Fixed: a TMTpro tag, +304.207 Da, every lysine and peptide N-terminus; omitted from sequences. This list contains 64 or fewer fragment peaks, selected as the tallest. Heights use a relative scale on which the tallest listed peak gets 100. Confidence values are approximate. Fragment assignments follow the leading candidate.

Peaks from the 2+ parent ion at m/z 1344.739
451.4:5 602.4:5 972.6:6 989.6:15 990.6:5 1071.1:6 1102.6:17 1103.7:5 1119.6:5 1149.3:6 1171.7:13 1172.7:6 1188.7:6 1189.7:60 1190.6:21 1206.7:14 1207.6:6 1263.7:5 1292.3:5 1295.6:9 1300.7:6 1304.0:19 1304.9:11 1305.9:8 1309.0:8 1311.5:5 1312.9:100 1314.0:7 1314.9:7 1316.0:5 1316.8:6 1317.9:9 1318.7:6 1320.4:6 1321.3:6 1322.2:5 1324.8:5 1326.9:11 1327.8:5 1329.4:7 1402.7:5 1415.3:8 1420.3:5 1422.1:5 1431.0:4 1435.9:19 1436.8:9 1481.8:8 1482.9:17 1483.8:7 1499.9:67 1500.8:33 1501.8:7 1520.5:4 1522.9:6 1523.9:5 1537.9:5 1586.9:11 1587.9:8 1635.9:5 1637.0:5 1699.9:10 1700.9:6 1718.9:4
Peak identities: 451.4 y1+ | 1119.6 y6+ | 1206.7 y7+ | 1402.7 y9+ | 1499.9 y10+ | 1586.9 y11+ | 1149.3 y18++ | 602.4 b3+ | 989.6 b7+ | 1102.6 b8+ | 1189.7 b9+ | 1482.9 b12+ | 1188.7 y7-H2O+ | 1481.8 y10-H2O+ | 1171.7 b9-H2O+ | 1699.9 y12+ or b14-NH3+ | 990.6 b7+ iso1 | 1103.7 b8+ iso1 | 1190.6 b9+ iso1 | 1207.6 y7+ iso1 | 1483.8 b12+ iso1 | 1500.8 y10+ iso1 | 1587.9 y11+ iso1
Peptide: SPITGNDLSPPVSFNLM[Oxidation]FK (probable, 90%)
PTMs: oxidation on M17
Theoretical neutral mass: 2687.4490 Da
Intensity explained: 48%
Bonds covered: 9 of 18
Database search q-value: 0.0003
Protein's organism: Homo sapiens
Observed mass: 2687.463 Da
Stretches of unproven order: P2-I3, T4-D7, P11-V12, F14-F18

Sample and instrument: Species: Homo sapiens. Recorded for this sample: strain: HEK293T; material: cultured cells; extract: AHA-labelled newly synthesized proteins, streptavidin enrichment. Proteolytic enzyme: trypsin. Instrument: Orbitrap Fusion Lumos, CID. The fragment scans are low resolution (about ±0.5 m/z).